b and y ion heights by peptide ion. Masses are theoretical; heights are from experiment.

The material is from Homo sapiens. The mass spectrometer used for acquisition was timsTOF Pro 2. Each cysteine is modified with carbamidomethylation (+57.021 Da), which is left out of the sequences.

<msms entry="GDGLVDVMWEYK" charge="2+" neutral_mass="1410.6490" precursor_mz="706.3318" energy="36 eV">
<mz>230.0771 310.1761 343.1612 439.2187 442.2296 557.2566 625.2980 656.3250 756.3385 855.4069 970.4339 973.4448 1069.5023 1102.4874 1182.5863</mz>
<intensity>84 74 61 75 64 88 65 74 46 38 100 50 82 42 54</intensity>
<label>"b3+" "y2+" "b4+" "y3+" "b5+" "b6+" "y4+" "b7+" "y5+" "y6+" "y7+" "b9+" "y8+" "b10+" "y9+"</label>
</msms>

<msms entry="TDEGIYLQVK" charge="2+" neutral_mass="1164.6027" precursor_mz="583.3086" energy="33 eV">
<mz>217.0819 374.2398 403.1460 487.3239 516.2300 650.3872 679.2933 763.4713 792.3774 820.4927 920.4360 949.5353 1064.5623</mz>
<intensity>44 39 70 54 43 100 45 20 32 45 23 42 56</intensity>
<label>"b2+" "y3+" "b4+" "y4+" "b5+" "y5+" "b6+" "y6+" "b7+" "y7+" "b8+" "y8+" "y9+"</label>
</msms>

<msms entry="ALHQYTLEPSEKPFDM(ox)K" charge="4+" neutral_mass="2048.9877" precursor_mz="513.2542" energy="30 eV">
<mz>294.1482 322.1874 414.2242 450.2459 499.2366 547.7630 556.2436 613.3093 635.3091 653.2963 699.3566 714.3569 781.3913 827.4410 910.4339 933.4406 956.4836 997.4659</mz>
<intensity>41 56 32 37 52 57 27 55 33 100 34 29 38 44 31 38 21 42</intensity>
<label>"y2+" "b3+" "b7++" "b4+" "y8++" "y9++" "y4+" "b5+" "b11++" "y5+" "b12++" "b6+" "y6+" "b7+" "y7+" "y15++" "b8+" "y8+"</label>
</msms>

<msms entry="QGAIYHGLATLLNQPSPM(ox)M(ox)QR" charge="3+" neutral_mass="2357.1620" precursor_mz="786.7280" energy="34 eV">
<mz>303.1775 347.6542 391.1702 439.6966 503.7259 506.7642 560.7473 563.3062 619.8482 676.8697 694.3011 740.8990 781.3331 840.4363 878.3859 911.4734 1006.4445 1012.5211 1120.4874 1125.6051 1238.6892 1352.7321 1480.7906</mz>
<intensity>55 68 44 36 67 50 40 50 85 100 36 39 53 28 89 39 36 29 27 38 51 19 32</intensity>
<label>"y2+" "y5++" "y6++" "y7++" "y8++" "b10++" "y9++" "b11++" "b12++" "b13++" "y5+" "b14++" "y6+" "b8+" "y7+" "b9+" "y8+" "b10+" "y9+" "b11+" "b12+" "b13+" "b14+"</label>
</msms>

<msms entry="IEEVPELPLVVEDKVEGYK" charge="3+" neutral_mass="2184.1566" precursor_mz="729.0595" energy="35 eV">
<mz>243.1339 372.1765 471.2449 568.2977 583.3086 595.3086 688.3770 723.4036 744.9191 838.4305 857.9667 907.5009 967.4731 972.0222 1036.5436 1165.6100</mz>
<intensity>100 60 27 61 47 26 61 43 52 40 56 67 41 58 30 39</intensity>
<label>"b2+" "b3+" "b4+" "b5+" "y10++" "y5+" "y12++" "y6+" "y13++" "y7+" "y15++" "y16++" "y8+" "y17++" "y18++" "y10+"</label>
</msms>

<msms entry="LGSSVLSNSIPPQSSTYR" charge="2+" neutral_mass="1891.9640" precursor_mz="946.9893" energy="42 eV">
<mz>444.2453 526.2620 557.3293 613.2940 644.3614 758.4043 838.4053 845.4363 935.4581 958.5204 1048.5422 1135.5742 1249.6172 1336.6492</mz>
<intensity>52 40 56 31 35 4 22 31 100 51 33 23 40 29</intensity>
<label>"b5+" "y4+" "b6+" "y5+" "b7+" "b8+" "y7+" "b9+" "y8+" "b10+" "y9+" "y10+" "y11+" "y12+"</label>
</msms>

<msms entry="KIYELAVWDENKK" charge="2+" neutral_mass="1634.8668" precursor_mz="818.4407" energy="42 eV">
<mz>389.2507 405.2496 534.2922 633.3203 647.3763 718.4134 817.4818 819.3995 918.4680 989.5051 1003.5612 1102.5891 1118.5880 1231.6317</mz>
<intensity>55 66 80 100 70 76 71 72 60 42 98 39 21 58</intensity>
<label>"y3+" "b3+" "b4+" "y5+" "b5+" "b6+" "b7+" "y6+" "y7+" "y8+" "b8+" "y9+" "b9+" "y10+"</label>
</msms>

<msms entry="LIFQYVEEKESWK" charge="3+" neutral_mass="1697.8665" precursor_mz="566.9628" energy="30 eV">
<mz>227.1754 374.2438 420.2242 549.2667 599.2930 663.3223 677.3617 736.8564 793.3985 806.4043 935.4469 1034.5153 1197.5786</mz>
<intensity>35 45 42 46 70 43 38 100 81 35 53 11 30</intensity>
<label>"b2+" "b3+" "y3+" "y4+" "y9++" "y10++" "y5+" "y11++" "y12++" "y6+" "y7+" "y8+" "y9+"</label>
</msms>

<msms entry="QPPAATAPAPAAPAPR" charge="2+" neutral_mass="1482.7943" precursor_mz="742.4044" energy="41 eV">
<mz>272.1717 323.1714 394.2085 440.2616 511.2987 566.2933 637.3304 679.3886 734.3832 750.4257 847.4785 918.5156 1019.5632 1090.6003 1161.6375 1258.6903</mz>
<intensity>30 33 27 23 36 48 24 46 54 22 100 19 49 3 24 58</intensity>
<label>"y2+" "b3+" "b4+" "y4+" "y5+" "b6+" "b7+" "y7+" "b8+" "y8+" "y9+" "y10+" "y11+" "y12+" "y13+" "y14+"</label>
</msms>

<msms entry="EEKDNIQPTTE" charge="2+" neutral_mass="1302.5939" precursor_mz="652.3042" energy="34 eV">
<mz>350.1558 447.2086 502.2144 575.2672 616.2573 688.3512 729.3414 857.4000 1045.5160</mz>
<intensity>12 100 21 23 25 20 53 26 18</intensity>
<label>"y3+" "y4+" "b4+" "y5+" "b5+" "y6+" "b6+" "b7+" "y9+"</label>
</msms>

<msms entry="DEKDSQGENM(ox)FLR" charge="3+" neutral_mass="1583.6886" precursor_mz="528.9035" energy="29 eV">
<mz>245.0768 435.2714 582.3068 670.8168 696.3497 703.2893 825.3923 882.4138</mz>
<intensity>100 86 66 90 61 89 65 73</intensity>
<label>"b2+" "y3+" "y4+" "y11++" "y5+" "b6+" "y6+" "y7+"</label>
</msms>

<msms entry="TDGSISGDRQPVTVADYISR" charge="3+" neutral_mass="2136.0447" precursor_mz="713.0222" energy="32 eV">
<mz>217.0819 262.1510 274.1034 361.1354 375.2350 462.7429 474.2195 538.2984 557.7598 560.8035 561.2515 607.2940 618.2729 624.8328 653.3253 657.8179 702.8834 707.3521 724.3624 760.3968 788.9075 823.4308 832.4235 881.9158 888.9656 889.4010 924.4785 932.4816 938.4578 960.9923 1017.4596 1018.5058 1120.5997 1314.6284 1413.6969</mz>
<intensity>23 22 55 92 35 50 41 91 68 38 34 51 52 100 41 41 37 67 73 36 38 31 63 40 31 19 50 38 52 57 20 28 27 21 27</intensity>
<label>"b2+" "y2+" "b3+" "b4+" "y3+" "y8++" "b5+" "y4+" "b11++" "y10++" "b6+" "b12++" "b7+" "y11++" "y5+" "b13++" "y12++" "b14++" "y6+" "y13++" "y14++" "y7+" "y15++" "b17++" "y16++" "b9+" "y8+" "y17++" "b18++" "y18++" "b10+" "y19++" "y10+" "b13+" "b14+"</label>
</msms>